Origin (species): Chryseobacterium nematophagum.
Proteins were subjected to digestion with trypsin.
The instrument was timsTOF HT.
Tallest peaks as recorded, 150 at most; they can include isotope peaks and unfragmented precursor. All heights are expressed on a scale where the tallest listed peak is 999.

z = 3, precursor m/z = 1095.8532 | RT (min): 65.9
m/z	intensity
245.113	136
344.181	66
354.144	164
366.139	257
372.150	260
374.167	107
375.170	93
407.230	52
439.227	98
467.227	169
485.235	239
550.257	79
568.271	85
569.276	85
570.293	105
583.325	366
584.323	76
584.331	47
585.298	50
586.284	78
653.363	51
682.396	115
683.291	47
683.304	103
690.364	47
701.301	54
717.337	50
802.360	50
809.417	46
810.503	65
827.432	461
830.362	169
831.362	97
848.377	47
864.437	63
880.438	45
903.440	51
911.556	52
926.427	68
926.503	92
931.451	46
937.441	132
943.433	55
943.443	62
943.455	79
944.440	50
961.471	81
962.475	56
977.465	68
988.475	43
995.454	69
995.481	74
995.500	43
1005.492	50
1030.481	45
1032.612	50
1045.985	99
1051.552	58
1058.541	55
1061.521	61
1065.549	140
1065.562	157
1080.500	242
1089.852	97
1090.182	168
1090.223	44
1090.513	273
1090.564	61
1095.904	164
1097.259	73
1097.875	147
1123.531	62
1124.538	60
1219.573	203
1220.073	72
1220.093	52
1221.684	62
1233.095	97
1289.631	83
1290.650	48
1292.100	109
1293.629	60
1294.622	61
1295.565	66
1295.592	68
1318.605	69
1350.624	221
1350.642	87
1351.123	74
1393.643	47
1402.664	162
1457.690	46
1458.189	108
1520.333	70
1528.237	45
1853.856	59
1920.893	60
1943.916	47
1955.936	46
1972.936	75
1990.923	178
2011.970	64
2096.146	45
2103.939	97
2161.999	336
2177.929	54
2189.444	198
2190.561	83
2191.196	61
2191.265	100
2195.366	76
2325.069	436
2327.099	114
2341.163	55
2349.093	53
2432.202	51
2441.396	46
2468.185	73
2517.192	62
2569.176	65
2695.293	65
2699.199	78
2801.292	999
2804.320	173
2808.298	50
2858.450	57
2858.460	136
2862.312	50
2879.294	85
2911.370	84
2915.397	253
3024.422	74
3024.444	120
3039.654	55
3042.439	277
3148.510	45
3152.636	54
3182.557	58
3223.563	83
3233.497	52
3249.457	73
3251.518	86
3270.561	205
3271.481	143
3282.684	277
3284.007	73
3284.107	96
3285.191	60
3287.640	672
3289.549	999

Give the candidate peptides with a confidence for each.
ENQITDFIYATHPFDVVGWDGYFYPYK
ID confidence: 0.99

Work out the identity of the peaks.
y23+ (2801.29) | y19+ (2325.07) | y18+ (2162.00) | y25+ (3042.44) | precursor-H2O+++ 13C2 (1090.51) | b3+ (372.15) | b4+ (485.24) | y22++ (1350.62) | y20++ (1219.57) | b17+ (1990.92) | b4-H2O+ (467.23) | b7-H2O+ (830.36) | precursor-H2O+++ 13C (1090.18) | b3-H2O+ (354.14) | y7+ (937.44) | y24++ 13C (1458.19) | y4+ (570.29) | b6-H2O+ (683.30) | y17++ (1045.99) | precursor-H2O+++ (1089.85) | b7-H2O+ 13C (831.36) | b24+ (2879.29) | b5-H2O+ (568.27) | b8+ (961.47) | b8-H2O+ (943.46) | b5+ (586.28) | b23-NH3+ (2699.20) | b17-H2O+ (1972.94) | y25-H2O+ (3024.42) | y22++ 13C (1351.12) | y20++ 13C (1220.07) | y16++ (995.45) | y10+ (1295.57) | b22+ (2569.18) | b8+ 13C (962.48) | b6+ (701.30) | b20+ (2349.09) | y3+ (407.23) | b12++ (717.34) | b24-NH3+ (2862.31) | b7+ (848.38) | y24++ (1457.69) | y6+ (880.44)

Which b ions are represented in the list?
b3, b4, b5, b6, b7, b8, b12, b17, b20, b22 and b24.